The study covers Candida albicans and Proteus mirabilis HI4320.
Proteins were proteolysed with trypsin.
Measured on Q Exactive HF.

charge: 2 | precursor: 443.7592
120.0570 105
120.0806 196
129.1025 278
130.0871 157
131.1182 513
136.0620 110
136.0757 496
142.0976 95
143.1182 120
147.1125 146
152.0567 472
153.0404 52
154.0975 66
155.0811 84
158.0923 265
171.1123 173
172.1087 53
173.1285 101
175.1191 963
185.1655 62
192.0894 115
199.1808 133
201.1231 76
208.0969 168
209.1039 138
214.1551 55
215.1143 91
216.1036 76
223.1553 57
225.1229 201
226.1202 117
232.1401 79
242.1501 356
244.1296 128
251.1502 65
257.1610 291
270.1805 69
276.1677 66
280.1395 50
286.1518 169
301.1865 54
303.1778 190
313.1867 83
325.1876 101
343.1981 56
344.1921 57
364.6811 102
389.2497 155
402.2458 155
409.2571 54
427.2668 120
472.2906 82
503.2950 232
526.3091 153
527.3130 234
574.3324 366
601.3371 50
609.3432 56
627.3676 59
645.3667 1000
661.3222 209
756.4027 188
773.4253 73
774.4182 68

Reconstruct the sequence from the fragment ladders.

Taking the precursor at m/z 443.7592 with its charge of 2+, we get a neutral mass of 885.504 Da.

y series | from C-terminus | start H2O + H+ (19.018):
y1 175.1191: +156.1013 = R
y2 232.1401: +57.0210 = G
y3 303.1778: +71.0377 = A
y4 402.2458: +99.0680 = V
y5 503.2950: +101.0492 = T
y6 574.3324: +71.0374 = A
y7 645.3667: +71.0343 = A
y8 773.4253: +128.0586 = Q
From: last y ion; to: whole peptide (MH+); difference: 113.09 = L/I

b series from the N-terminal end, starting value H+ (1.007):
b2 242.1501: +241.1428 = a gap (could be L/I + Q, in either order)
b3 313.1867: +71.0366 = A

It matches LQAATVAGR, which is 885.503 Da by calculation. Caveat: nothing in these steps tells L from I.

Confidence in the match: confident, 99%
Matched peaks: 175.1191 y1; 232.1401 y2; 303.1778 y3; 402.2458 y4; 503.2950 y5; 574.3324 y6; 645.3667 y7; 773.4253 y8; 242.1501 b2; 313.1867 b3; 158.0923 y1-NH3; 215.1143 y2-NH3; 286.1518 y3-NH3; 756.4027 y8-NH3; 225.1229 b2-NH3; 214.1551 a2; 143.1182 internal VA-CO; 171.1123 internal VA; 173.1285 internal TV-CO; 201.1231 internal TV; 226.1202 internal AAT-H2O; 244.1296 internal AAT; 343.1981 internal AATV